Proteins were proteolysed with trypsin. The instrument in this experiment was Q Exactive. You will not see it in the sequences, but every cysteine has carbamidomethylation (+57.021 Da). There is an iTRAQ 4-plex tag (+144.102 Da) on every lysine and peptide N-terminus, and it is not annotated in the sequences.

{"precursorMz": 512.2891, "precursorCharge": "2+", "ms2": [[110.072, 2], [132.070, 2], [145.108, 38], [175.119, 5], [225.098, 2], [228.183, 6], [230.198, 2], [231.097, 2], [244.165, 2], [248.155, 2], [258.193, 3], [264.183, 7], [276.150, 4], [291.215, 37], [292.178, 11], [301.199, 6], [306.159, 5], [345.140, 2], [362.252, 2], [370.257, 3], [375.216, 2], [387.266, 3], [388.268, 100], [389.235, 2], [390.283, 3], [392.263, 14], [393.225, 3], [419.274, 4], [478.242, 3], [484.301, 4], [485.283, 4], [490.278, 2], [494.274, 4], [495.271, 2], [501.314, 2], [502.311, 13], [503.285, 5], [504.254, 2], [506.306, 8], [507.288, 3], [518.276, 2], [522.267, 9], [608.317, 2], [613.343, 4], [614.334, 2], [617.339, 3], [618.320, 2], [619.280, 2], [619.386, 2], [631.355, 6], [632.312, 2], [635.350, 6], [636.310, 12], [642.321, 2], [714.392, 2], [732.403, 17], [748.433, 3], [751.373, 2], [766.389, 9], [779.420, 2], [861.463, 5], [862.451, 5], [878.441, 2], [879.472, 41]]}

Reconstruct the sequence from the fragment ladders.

From precursor m/z 512.2891 and charge 2+, the neutral mass comes to 1022.564 Da.

From the C-terminus, the y series, with water plus one proton (19.018) as its origin:
y1 291.215: +272.197 = K(+144.10)
y2 362.252: +71.037 = A
y3 419.274: +57.022 = G
y4 506.306: +87.032 = S
y5 635.350: +129.044 = E
y6 766.389: +131.039 = M
Taking the last y ion from MH+ leaves 257.18 = L/I with the terminal +144.10

b series read N-terminus first; origin at a proton (1.007):
b1 258.193: +257.186 = L/I with the terminal +144.10
b2 389.235: +131.042 = M
b3 518.276: +129.041 = E

It matches IMESGAK, which is 1022.567 Da by calculation. The masses do not tell L from I, so that choice is not read from the ladders.

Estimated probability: 0.99
Ions assigned: 145.108 cleaved tag, 230.198 a1, 258.193 b1, 291.215 y1, 362.252 y2, 389.235 b2, 419.274 y3, 490.278 a3, 503.285 precursor-H2O++, 506.306 y4, 518.276 b3, 617.339 y5-H2O, 618.320 y5-NH3, 635.350 y5, 766.389 y6